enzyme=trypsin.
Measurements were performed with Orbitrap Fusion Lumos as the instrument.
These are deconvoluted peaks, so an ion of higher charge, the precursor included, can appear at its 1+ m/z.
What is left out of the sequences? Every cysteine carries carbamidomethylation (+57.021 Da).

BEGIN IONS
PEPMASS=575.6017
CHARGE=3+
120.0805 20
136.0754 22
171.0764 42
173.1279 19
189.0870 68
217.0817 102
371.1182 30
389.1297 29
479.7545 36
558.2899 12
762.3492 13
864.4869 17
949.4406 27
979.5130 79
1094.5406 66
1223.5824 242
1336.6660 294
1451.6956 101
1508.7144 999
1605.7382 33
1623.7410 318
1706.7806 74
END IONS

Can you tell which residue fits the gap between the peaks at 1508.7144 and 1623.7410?
The match is aspartate (D): gap 115.0266, residue mass 115.0269.

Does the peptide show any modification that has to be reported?
Nope.

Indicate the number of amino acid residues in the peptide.
Number of residues: 15.

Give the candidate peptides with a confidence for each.
TDGDIEDDRLAAMFR
How sure: 0.99
Not ruled out: n/a

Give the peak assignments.
imm F (120.0805); a2 (189.0870); b2 (217.0817); b4-H2O (371.1182); b4 (389.1297); y7 (864.4869); y8 (979.5130); y9 (1094.5406); y10 (1223.5824); y11 (1336.6660); y12 (1451.6956); y13 (1508.7144); y14-H2O (1605.7382); y14 (1623.7410)

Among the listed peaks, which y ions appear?
y7, y8, y9, y10, y11, y12, y13 and y14.

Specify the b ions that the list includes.
b2 and b4.

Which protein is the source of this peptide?
Acetyl-CoA carboxylase 1 (Acaca, Q5SWU9), residues 1294 to 1308.

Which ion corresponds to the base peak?
The peak at m/z 1508.7144 is assigned to y13, which represents the last 13 residues (GDIEDDRLAAMFR), charge 1+.